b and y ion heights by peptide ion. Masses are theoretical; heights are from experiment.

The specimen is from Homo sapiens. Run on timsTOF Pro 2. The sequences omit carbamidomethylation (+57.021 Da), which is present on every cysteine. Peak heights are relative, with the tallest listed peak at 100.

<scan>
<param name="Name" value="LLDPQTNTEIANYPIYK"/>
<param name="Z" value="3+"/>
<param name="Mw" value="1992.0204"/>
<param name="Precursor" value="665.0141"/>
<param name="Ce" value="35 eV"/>
<mz_array>227.1754 883.9334 1012.4946 797.4192 520.3130 1473.7220 782.4043 310.1761 567.3137 1554.7799 1125.5786 868.4564 342.1918 342.2024 683.3763 1110.5830 981.5404 1310.6587 883.4520 826.4199</mz_array>
<intensity_array>100 92 90 88 84 81 72 71 64 63 63 61 59 56 51 48 38 15 8 6</intensity_array>
<label>"b2" "y15++" "b9" "y6" "y4" "b13" "b7" "y2" "b5" "y13" "b10" "y7" "y5++" "b3" "y5" "y9" "y8" "b12" "b8" "y14++"</label>
</scan>

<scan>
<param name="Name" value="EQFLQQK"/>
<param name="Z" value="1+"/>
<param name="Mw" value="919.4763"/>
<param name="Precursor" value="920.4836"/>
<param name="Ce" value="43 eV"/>
<mz_array>663.3824 791.4410 518.2609 405.1768 774.3781 516.3140 403.2299</mz_array>
<intensity_array>100 75 64 60 58 46 18</intensity_array>
<label>"y5" "y6" "b4" "b3" "b6" "y4" "y3"</label>
</scan>

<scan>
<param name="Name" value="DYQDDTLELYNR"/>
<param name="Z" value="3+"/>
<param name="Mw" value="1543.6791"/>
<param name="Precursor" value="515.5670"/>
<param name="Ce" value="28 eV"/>
<mz_array>452.2252 454.7455 565.3093 637.2100 694.3519 807.4359 738.2577</mz_array>
<intensity_array>100 85 70 67 67 56 45</intensity_array>
<label>"y3" "y7++" "y4" "b5" "y5" "y6" "b6"</label>
</scan>

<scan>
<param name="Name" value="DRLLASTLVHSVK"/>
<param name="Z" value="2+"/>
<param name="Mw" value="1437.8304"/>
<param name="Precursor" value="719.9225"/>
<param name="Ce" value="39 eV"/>
<mz_array>470.2722 333.2133 757.4203 656.3726 870.5043 969.5728 569.3406 682.4246 1167.7096 941.5414 1106.6317 1054.6255 1193.6637</mz_array>
<intensity_array>100 95 95 58 53 52 50 50 48 45 40 33 33</intensity_array>
<label>"y4" "y3" "b7" "b6" "y8" "b9" "y5" "y6" "y11" "y9" "b10" "y10" "b11"</label>
</scan>

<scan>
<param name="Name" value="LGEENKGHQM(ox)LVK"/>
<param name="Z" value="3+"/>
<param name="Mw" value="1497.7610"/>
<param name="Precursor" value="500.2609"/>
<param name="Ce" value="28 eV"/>
<mz_array>693.3457 543.2409 478.7709 359.2653 600.3137 535.7924 570.7587 664.8350 828.4396 1140.5103 634.3593</mz_array>
<intensity_array>100 33 28 23 21 21 17 16 10 7 2</intensity_array>
<label>"y12++" "b5" "y8++" "y3" "y10++" "y9++" "b10++" "y11++" "y7" "b10" "y5"</label>
</scan>

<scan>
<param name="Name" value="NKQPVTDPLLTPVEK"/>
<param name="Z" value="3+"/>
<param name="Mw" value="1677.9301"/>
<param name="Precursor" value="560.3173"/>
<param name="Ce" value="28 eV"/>
<mz_array>573.3243 371.2037 686.4083 468.2565 392.2034 448.7762 497.2718 472.2766 506.2897 440.7298 654.8741 880.4523 606.3477 668.3726 276.1554 799.4924 783.3995 896.5452 243.1452 993.5364 567.3250 1011.5721 1112.6198</mz_array>
<intensity_array>100 86 84 78 75 74 66 65 64 60 59 57 53 49 47 44 42 38 38 33 30 27 12</intensity_array>
<label>"y5" "b3" "y6" "b4" "b7++" "y8++" "b9++" "y4" "y9++" "b8++" "y12++" "b8" "y11++" "b6" "y2" "y7" "b7" "y8" "b2" "b9" "b5" "y9" "y10"</label>
</scan>

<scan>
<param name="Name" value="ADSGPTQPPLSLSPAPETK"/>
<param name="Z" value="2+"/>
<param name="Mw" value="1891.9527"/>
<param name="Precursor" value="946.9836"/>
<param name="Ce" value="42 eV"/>
<mz_array>657.2839 1051.5055 1164.5895 1236.6835 729.3777 474.2558 545.2930 642.3457 1139.6306</mz_array>
<intensity_array>100 67 45 44 41 38 33 19 16</intensity_array>
<label>"b7" "b11" "b12" "y12" "y7" "y4" "y5" "y6" "y11"</label>
</scan>

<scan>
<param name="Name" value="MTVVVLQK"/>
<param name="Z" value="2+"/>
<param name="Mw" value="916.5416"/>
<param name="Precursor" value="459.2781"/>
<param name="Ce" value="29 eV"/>
<mz_array>487.3239 388.2554 332.1638 685.4607 586.3923 786.5084 275.1714</mz_array>
<intensity_array>100 90 86 75 67 61 27</intensity_array>
<label>"y4" "y3" "b3" "y6" "y5" "y7" "y2"</label>
</scan>